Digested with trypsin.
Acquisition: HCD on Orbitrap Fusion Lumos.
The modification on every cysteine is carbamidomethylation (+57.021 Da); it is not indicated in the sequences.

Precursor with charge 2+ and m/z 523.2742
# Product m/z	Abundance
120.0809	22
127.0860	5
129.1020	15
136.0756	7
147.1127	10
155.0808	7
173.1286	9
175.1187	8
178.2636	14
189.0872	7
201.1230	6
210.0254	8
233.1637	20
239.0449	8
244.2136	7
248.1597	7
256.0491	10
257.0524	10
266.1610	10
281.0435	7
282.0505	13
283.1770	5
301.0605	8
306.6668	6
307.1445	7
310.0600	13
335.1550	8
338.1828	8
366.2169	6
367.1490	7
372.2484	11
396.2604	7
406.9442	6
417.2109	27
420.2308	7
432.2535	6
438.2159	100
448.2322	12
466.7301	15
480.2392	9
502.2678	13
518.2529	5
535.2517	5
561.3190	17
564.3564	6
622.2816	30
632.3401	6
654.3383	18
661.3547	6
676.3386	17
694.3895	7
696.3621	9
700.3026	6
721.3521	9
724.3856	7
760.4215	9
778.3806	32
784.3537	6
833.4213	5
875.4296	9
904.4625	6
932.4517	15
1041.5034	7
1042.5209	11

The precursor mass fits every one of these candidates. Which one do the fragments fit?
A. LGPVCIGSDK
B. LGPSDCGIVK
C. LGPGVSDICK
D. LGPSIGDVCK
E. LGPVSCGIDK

Answer: C

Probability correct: 90%
Annotated peaks:
ion	m/z
y8^2	438.2159
y7	778.3806
y5	622.2816
y9	932.4517
y1-H2O	129.1020
y9^2	466.7301
y1	147.1127
y6	721.3521
y8	875.4296
y3	420.2308
y2	307.1445
y4	535.2517